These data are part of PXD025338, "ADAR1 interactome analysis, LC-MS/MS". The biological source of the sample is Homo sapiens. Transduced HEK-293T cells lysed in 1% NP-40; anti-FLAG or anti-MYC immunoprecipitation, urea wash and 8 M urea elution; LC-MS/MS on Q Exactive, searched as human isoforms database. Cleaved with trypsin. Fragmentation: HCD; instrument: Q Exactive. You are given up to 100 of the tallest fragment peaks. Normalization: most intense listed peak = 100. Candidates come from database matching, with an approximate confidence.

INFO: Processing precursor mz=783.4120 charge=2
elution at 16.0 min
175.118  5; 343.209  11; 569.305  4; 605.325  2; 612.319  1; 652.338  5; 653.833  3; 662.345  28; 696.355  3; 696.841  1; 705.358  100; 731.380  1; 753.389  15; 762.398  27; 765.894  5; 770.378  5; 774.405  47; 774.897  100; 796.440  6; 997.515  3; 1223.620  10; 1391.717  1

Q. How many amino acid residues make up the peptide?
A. Length: 13 residues.

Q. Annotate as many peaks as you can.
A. 175.12 -> y1 +R, 343.21 -> y3 +PA, 569.31 -> y5 +PE, 796.44 -> y7 +AR, 605.33 -> y10 2+ +RQE, 662.35 -> y11 2+ +N, 770.38 -> b6, 997.52 -> b8 +AR, 1223.62 -> b10 +PE, 1391.72 -> b12 +PA, 696.36 -> b12 2+, 653.83 -> y11-NH3 2+, 774.41 -> p-H2O 2+, 774.90 -> p-NH3 2+

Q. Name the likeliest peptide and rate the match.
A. LENRQEARPEPAR, 99%

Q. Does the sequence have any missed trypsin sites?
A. 1: after R4.